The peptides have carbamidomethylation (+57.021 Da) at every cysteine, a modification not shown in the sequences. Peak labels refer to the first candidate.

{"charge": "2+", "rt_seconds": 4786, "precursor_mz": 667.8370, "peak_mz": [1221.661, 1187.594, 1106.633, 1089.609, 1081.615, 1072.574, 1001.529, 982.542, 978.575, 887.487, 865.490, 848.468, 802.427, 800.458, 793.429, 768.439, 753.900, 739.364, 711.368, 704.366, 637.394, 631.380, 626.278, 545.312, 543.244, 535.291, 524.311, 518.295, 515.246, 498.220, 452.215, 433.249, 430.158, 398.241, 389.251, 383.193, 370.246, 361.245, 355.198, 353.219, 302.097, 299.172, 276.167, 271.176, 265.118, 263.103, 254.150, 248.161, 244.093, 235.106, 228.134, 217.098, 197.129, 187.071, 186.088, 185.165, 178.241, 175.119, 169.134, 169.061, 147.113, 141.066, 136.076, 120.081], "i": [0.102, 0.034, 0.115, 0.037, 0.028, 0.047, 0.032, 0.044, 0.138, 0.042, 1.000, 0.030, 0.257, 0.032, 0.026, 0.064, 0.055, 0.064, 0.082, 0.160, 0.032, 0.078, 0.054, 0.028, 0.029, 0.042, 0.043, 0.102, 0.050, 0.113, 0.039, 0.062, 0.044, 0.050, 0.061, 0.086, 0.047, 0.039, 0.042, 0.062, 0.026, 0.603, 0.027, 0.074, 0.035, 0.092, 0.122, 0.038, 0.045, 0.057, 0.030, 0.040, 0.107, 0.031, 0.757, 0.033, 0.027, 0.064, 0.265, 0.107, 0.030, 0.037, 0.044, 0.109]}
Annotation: 120.081 = F immonium; 136.076 = Y immonium; 147.113 = y1; 235.106 = a2; 248.161 = y2; 263.103 = b2; 361.245 = y3; 524.311 = y4; 637.394 = y5; 800.458 = y6; 887.487 = y7; 1001.529 = y8; 1072.574 = y9; 1187.594 = y10
Possible peptides: {"FDANSYLYLTK": "90%"}
Modifications: none
Elemental formula: C63H91N13O19
Matched intensity: 11%
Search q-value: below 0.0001
Observed mass: 1333.659 Da
Apparently also in the isolation window: ANLVPVGEDQLPHIELTR [z=3] - 175.119 = y1; 186.088 = b2; 276.167 = y2; 299.172 = b3; 389.251 = y3; 398.241 = b4; 518.295 = y4; 631.380 = y5; 768.439 = y6; 865.490 = y7; 978.575 = y8; 1106.633 = y9; 1221.661 = y10

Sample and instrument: Sample source (organism): Moorella thermoacetica ATCC 39073. enzyme=trypsin. Measured on Orbitrap Fusion Lumos (HCD).